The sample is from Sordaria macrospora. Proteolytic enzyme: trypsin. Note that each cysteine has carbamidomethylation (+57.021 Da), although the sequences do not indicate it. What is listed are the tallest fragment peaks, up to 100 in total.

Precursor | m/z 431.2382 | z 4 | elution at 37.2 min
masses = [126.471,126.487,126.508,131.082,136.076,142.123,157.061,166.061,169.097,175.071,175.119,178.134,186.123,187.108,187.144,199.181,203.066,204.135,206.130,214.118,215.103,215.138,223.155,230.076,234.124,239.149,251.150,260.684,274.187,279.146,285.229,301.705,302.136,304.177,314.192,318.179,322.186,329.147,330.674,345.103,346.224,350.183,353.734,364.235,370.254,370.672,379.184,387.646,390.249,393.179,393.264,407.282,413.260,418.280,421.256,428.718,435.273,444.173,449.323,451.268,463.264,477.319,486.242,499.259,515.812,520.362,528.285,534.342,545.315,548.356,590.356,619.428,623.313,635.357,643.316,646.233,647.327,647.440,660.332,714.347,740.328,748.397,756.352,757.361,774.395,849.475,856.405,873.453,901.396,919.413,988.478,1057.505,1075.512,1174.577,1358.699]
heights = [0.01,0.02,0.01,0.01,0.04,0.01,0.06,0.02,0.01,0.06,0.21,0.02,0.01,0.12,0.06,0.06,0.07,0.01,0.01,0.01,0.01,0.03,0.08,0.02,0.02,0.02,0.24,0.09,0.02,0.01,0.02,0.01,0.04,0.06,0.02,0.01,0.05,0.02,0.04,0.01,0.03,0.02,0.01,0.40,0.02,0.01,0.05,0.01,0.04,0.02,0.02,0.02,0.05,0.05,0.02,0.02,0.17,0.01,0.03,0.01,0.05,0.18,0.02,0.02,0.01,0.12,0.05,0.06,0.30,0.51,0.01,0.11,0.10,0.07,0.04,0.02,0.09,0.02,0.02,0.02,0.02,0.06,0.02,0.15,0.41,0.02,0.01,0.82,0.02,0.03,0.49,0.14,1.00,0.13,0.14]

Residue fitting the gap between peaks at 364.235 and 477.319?
Observed 113.084, residue mass 113.084, matched to leucine or isoleucine (L/I).

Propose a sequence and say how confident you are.
LLHLAVSDVNDDVRR - confident

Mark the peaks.
175.119  y1
545.315  y4
330.674  y5++
873.453  y7
988.478  y8
1075.512  y9
1174.577  y10
623.313  y11++
1358.699  y12
499.259  y13+++
364.235  b3
477.319  b4
548.356  b5
849.475  b8
314.192  y2-NH3
413.260  y3-NH3
528.285  y4-NH3
643.316  y5-NH3
757.361  y6-NH3
379.184  y6-NH3++
428.718  y7-NH3++
1057.505  y9-H2O
346.224  b3-H2O
199.181  a2
449.323  a4
520.362  a5
169.097  int VS-H2O
175.071  int SD-CO
186.123  int VN-CO
187.108  int VS
203.066  int SD
214.118  int VN
215.103  int DV
223.155  int LH-CO
230.076  int ND
251.150  int LH
302.136  int VSD
322.186  int HLA
329.147  int DVN
345.103  int NDD
421.256  int HLAV
435.273  int LHLA
444.173  int DVND

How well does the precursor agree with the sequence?
m/z calculated: 431.2378. Resulting error: +1.0 ppm.

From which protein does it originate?
26S proteasome regulatory subunit RPN2 (SMACR_08623, A0A8S8ZDR2), residues 680 to 694.

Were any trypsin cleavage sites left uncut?
Yes; the enzyme missed 1, after R14.

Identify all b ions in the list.
b3, b4, b5 and b8.